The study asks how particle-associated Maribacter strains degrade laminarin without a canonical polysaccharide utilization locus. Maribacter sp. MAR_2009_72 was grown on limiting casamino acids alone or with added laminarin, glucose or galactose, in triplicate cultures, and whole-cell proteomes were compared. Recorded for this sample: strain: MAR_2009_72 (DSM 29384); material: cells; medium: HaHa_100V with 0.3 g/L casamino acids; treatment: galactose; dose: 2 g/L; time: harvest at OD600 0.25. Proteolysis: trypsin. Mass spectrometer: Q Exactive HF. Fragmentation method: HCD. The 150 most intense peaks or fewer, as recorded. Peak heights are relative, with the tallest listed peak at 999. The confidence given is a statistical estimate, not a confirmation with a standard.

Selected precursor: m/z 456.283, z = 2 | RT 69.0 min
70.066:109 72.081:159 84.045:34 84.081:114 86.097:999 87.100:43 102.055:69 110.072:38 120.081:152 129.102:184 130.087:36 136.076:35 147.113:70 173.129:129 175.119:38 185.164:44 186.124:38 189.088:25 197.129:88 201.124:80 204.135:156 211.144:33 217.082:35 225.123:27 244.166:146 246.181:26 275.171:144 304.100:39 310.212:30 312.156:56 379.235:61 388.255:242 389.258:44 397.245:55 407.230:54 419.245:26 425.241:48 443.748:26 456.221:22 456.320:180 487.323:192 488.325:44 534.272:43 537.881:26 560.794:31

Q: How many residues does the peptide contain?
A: 9 residues.

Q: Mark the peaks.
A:
147.113,y1
204.135,y2
275.171,y3
388.255,y4
487.323,y5
244.166,y5^2
225.123,b2
312.156,b3
425.241,b4
129.102,y1-H2O
130.087,y1-NH3
186.124,y2-H2O
407.230,b4-H2O
84.045,a1
197.129,a2
397.245,a4
173.129,int LS-CO
201.124,int LS
72.081,imm(V)
84.081,imm(K-NH3)
86.097,imm(L/I)
87.100,imm(L/I) M+1
389.258,y4 M+1
488.325,y5 M+1

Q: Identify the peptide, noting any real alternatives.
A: (pyro)-QLSLVLAGK (prob. 99%)

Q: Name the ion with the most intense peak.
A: Peak at m/z 86.097, assigned imm(L/I): the immonium ion of leucine or isoleucine.

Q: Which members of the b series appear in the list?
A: b2, b3 and b4.